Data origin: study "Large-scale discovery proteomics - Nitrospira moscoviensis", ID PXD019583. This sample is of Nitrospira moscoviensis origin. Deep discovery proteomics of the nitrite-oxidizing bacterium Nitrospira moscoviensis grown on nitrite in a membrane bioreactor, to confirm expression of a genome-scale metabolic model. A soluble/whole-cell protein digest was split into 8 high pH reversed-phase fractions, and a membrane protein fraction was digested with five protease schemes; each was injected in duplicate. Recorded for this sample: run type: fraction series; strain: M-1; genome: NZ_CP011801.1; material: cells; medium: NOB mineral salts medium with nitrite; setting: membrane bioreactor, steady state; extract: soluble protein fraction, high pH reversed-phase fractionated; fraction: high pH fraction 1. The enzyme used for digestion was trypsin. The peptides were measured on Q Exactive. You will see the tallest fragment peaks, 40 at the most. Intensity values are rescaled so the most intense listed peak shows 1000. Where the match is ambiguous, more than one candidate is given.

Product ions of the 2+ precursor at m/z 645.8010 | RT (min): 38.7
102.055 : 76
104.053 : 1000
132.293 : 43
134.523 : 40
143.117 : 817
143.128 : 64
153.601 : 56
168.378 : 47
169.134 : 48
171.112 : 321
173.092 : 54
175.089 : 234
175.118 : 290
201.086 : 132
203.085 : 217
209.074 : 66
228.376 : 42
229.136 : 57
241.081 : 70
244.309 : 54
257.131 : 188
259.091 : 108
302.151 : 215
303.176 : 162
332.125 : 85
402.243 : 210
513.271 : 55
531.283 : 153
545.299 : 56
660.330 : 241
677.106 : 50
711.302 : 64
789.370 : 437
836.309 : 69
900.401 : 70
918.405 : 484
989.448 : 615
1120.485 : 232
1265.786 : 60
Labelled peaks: 104.05 -> imm(M), 143.12 -> a2, 989.45 -> y8, 918.41 -> y7, 789.37 -> y6, 171.11 -> b2, 175.12 -> y1, 660.33 -> y5, 175.09 -> internal-MA-CO, 1120.49 -> y9, 203.09 -> internal-MA, 302.15 -> b3, 402.24 -> y3, 303.18 -> y2, 531.28 -> y4, 201.09 -> internal-AE, 259.09 -> internal-EE, 332.13 -> internal-MAE, 102.06 -> imm(E), 241.08 -> internal-EE-H2O, 900.40 -> y7-H2O, 513.27 -> y4-H2O, 173.09 -> internal-AE-CO
Best candidate: GIMAEEEEVQR
Certainty: 0.99
Modified residues: none
Mass error: -3.7 ppm
Explained intensity: 86%
Backbone bonds with an ion: 9 of 10
Protein match: Uncharacterized protein (NITMOv2_3166, A0A0K2GF28)
Protein positions: 8-18
Measured neutral mass: 1289.587 Da
Order not fixed by the main ion series: G1-I2